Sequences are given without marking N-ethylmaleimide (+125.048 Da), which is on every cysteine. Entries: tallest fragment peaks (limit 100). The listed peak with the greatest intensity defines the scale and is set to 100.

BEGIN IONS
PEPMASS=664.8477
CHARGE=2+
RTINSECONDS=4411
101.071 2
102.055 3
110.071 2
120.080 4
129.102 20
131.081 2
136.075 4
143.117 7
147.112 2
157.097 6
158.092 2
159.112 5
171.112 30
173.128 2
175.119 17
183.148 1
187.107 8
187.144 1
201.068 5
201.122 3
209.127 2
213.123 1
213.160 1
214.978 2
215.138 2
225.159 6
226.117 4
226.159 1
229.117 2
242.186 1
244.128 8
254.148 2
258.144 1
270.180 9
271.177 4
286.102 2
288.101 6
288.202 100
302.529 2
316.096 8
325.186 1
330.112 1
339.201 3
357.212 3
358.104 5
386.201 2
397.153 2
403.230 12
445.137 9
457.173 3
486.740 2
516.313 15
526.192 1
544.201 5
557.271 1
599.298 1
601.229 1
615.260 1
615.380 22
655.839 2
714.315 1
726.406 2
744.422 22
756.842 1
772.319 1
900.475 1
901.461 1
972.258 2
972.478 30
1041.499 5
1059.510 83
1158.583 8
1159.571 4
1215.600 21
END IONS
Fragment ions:
ion	m/z
y1 +R	175.119
y2 +L	288.202
y3 +D	403.230
y4 +I	516.313
y5 +V	615.380
y6 +E	744.422
y7 +C	972.478
y7++	486.740
y8 +S	1059.510
y9 +V	1158.583
y10 +G	1215.600
b2 +LG	171.112
b3 +V	270.180
b4 +S	357.212
b6 +CE	714.315
y1-NH3	158.092
y2-NH3	271.177
y3-NH3	386.201
y6-H2O	726.406
y10-H2O++	599.298
b4-H2O	339.201
a2	143.117
a3	242.186
precursor-H2O++	655.839
GV-CO internal	129.102
GV internal	157.097
VS-CO internal	159.112
VS internal	187.107
EV-CO internal	201.122
VI internal	213.160
GVS-H2O internal	226.117
EV internal	229.117
GVS internal	244.128
SC-CO internal	288.101
SC internal	316.096
CE-CO internal	330.112
CE internal	358.104
SCE internal	445.137
CEV internal	457.173
imm. E	102.055
Possible sequences:
#1 LGVSCEVIDLR [99%]
Mods: only the fixed ones
Calculated mass: 1327.6806 Da
Precursor mass error: +0.2 ppm
Share of listed intensity explained: 87%
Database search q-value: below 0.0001
From protein: 2-oxoisovalerate dehydrogenase subunit beta, mitochondrial (Bckdhb, P35738)
Order not shown by the fragments: none

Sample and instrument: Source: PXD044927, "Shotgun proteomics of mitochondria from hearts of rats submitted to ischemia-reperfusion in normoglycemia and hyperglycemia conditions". Taxon: Rattus norvegicus. The enzyme used for digestion was trypsin. Mass spectrometer: Q Exactive HF.